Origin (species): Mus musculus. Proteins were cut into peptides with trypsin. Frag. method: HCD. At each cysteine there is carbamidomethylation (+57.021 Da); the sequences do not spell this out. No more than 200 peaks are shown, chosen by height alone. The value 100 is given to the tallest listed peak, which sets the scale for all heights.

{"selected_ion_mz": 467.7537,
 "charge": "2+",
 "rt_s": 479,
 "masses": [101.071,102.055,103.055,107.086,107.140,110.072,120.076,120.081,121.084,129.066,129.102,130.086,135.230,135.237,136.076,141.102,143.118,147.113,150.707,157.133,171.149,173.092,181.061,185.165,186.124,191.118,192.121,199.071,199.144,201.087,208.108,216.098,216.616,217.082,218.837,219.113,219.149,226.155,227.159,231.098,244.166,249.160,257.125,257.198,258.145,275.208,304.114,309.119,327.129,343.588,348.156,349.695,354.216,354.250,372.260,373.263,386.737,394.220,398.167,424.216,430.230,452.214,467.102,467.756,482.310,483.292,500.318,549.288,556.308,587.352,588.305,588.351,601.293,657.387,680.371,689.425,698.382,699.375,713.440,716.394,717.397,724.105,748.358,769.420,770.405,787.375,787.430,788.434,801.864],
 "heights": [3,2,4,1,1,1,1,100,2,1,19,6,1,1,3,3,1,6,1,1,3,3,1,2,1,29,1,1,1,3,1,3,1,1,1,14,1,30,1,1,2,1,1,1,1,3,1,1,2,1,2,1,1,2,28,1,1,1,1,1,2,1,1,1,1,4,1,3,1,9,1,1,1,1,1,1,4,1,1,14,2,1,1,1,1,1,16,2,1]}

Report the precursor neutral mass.
The neutral mass is 933.493 Da, from (m/z − 1.00728) × 2.

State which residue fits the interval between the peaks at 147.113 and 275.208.
The two peaks differ by 128.095; this matches lysine (K), residue mass 128.095.

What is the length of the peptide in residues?
Length: 8 residues.

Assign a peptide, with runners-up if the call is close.
FAESQPKK
Probability correct: 99%

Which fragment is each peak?
ion	m/z
imm(Q)	101.071
imm(E)	102.055
imm(F)	120.081
imm(F) isotope	121.084
y1-H2O	129.102
y1-NH3	130.086
y1	147.113
internal AE-CO	173.092
a2	191.118
a2 isotope	192.121
internal ES-H2O	199.071
internal AE	201.087
internal SQ	216.098
internal ES	217.082
b2	219.113
internal PK	226.155
internal PK isotope	227.159
y2-H2O	257.198
y2	275.208
b3	348.156
y6-H2O++	349.695
internal QPK	354.216
y3-H2O	354.250
y3	372.260
y3 isotope	373.263
y7++	394.220
precursor++	467.756
y4-H2O	482.310
y4-NH3	483.292
y4	500.318
y5	587.352
y5 isotope	588.351
y6-H2O	698.382
y6	716.394
y6 isotope	717.397
y7-H2O	769.420
y7-NH3	770.405
y7	787.430
y7 isotope	788.434